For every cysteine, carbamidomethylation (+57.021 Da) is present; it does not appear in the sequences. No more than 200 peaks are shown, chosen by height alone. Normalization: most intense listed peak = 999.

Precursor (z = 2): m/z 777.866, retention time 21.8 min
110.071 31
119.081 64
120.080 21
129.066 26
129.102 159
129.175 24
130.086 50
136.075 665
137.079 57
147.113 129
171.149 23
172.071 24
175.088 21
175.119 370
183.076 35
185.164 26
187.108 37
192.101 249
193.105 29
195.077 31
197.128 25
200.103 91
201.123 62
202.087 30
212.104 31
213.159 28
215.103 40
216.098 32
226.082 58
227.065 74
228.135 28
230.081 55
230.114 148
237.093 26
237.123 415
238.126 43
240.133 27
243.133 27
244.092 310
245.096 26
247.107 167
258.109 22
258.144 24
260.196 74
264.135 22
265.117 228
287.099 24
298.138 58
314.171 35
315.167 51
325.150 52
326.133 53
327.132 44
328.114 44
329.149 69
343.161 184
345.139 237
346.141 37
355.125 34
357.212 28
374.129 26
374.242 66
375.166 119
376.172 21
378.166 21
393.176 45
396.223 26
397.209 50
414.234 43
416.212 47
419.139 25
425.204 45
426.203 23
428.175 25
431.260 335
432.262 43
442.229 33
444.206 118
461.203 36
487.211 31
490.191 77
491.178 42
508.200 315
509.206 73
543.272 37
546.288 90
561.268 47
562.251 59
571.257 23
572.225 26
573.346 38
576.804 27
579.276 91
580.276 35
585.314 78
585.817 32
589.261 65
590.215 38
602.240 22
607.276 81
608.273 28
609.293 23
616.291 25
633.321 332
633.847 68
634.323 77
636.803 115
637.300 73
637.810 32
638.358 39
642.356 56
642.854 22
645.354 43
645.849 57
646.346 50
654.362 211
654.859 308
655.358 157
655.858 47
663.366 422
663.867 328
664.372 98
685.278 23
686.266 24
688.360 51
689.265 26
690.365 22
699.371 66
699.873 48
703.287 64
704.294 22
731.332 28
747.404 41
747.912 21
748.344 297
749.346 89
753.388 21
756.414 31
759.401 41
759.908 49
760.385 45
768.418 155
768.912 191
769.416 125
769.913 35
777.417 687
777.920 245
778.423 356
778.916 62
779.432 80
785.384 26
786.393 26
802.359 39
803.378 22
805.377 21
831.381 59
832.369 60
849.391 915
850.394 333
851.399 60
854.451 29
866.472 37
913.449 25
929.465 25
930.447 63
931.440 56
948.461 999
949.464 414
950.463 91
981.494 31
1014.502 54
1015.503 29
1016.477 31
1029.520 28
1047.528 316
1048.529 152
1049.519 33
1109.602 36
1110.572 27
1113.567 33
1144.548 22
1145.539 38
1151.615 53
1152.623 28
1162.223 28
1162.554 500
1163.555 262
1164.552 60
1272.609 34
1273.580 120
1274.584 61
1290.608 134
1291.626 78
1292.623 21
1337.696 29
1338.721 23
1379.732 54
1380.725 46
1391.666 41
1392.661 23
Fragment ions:
y1+ 147.11
y2+ 260.20
y3+ 374.24
y4+ 431.26
y5+ 546.29
y6+ 633.32
y7+ 748.34
y8+ 849.39
y8++ 425.20
y9+ 948.46
y10+ 1047.53
y11+ 1162.55
y12+ 1290.61
y13+ 1391.67
b2+ 265.12
b3+ 393.18
b4+ 508.20
b5+ 607.28
y1-H2O+ 129.10
y1-NH3+ 130.09
y3-NH3+ 357.21
y4-NH3+ 414.23
y6-NH3+ 616.29
y8-H2O+ 831.38
y8-NH3+ 832.37
y9-H2O+ 930.45
y10-H2O+ 1029.52
y11-H2O+ 1144.55
y11-NH3+ 1145.54
y12-H2O+ 1272.61
y12-NH3+ 1273.58
y12-H2O++ 636.80
b2-H2O+ 247.11
b3-H2O+ 375.17
b4-H2O+ 490.19
b4-NH3+ 491.18
b5-H2O+ 589.26
a2+ 237.12
a5+ 579.28
internal GN 172.07
internal DV-CO 187.11
internal VT 201.12
internal TQ-H2O 212.10
internal DV 215.10
internal QD-CO 216.10
internal NL 228.14
internal TQ 230.11
internal QD 244.09
internal DGN 287.10
internal DVV 314.17
internal TQD-H2O 327.13
internal QDV 343.16
internal TQD 345.14
internal SDGN 374.13
internal TDSD 419.14
internal QDVV 442.23
internal TQDV 444.21
imm Y 136.08
imm Y isotope 137.08
a2+ isotope 238.13
internal QD isotope 245.10
internal TQD isotope 346.14
b3-H2O+ isotope 376.17
y4+ isotope 432.26
b4+ isotope 509.21
a5+ isotope 580.28
y6+ isotope 634.32
y12-H2O++ isotope 637.30
y7+ isotope 749.35
y8+ isotope 850.39
y8+ 2nd isotope 851.40
y9+ isotope 949.46
y9+ 2nd isotope 950.46
y10+ isotope 1048.53
y11+ isotope 1163.56
y11+ 2nd isotope 1164.55
y12-NH3+ isotope 1274.58
y13+ isotope 1392.66
Putative IDs:
1) YTQDVVTDSDGNLK: confident
PTMs: none; Calculated mass: 1553.7209 Da; Measured neutral mass: 1553.717 Da

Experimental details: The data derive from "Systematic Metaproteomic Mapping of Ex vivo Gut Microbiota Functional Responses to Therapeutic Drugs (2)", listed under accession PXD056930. The peptides come from proteins digested with trypsin. Mass spectrometer: Orbitrap Exploris 480. Fragmentation method: HCD.